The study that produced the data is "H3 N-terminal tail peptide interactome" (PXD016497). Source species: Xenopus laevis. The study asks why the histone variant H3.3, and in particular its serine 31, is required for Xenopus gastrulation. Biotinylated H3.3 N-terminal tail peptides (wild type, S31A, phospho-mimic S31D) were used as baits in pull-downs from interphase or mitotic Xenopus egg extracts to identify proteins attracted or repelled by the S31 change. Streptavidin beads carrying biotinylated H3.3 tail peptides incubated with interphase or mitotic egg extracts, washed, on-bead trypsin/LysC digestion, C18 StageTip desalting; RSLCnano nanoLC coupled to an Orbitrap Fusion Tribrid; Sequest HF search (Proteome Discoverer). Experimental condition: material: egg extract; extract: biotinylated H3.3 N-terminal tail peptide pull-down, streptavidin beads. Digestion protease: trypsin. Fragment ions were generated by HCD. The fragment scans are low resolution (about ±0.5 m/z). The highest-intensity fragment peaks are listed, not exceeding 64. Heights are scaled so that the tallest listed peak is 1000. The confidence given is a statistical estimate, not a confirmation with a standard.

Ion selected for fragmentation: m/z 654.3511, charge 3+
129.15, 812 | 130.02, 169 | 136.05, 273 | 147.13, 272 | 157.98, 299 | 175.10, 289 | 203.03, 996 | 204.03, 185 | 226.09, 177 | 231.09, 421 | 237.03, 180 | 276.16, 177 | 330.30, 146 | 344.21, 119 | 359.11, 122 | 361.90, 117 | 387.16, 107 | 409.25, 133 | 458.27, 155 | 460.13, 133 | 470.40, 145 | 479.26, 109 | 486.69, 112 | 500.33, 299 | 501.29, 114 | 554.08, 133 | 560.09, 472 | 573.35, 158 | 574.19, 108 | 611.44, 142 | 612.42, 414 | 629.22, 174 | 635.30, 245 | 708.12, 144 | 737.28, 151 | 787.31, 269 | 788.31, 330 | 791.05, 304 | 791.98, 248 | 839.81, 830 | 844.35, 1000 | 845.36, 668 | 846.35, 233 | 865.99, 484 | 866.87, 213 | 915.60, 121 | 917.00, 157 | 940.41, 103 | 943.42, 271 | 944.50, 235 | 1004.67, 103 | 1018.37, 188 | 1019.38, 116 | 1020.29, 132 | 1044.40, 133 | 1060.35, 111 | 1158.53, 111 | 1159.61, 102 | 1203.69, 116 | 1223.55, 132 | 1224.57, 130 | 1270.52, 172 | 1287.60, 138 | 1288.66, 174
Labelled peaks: 157.98 (y1-NH3) | 175.10 (y1) | 203.03 (a2) | 231.09 (b2) | 344.21 (b3) | 387.16 (y3) | 500.33 (y4) | 501.29 (y4 isotope) | 629.22 (y5) | 787.31 (y7) | 788.31 (b15++) | 844.35 (y8) | 845.36 (y8 isotope) | 865.99 (y16++) | 915.60 (y17++) | 943.42 (y9) | 1018.37 (b9) | 1019.38 (b9 isotope) | 1044.40 (y10) | 1158.53 (y11) | 1159.61 (y11 isotope) | 1287.60 (y12)
Putative peptide: MVLSDKENTVGSAELLVR, 99%
Monoisotopic mass: 1960.0299 Da | Precursor error: +0.8 ppm | Precursor neutral mass: 1960.031 Da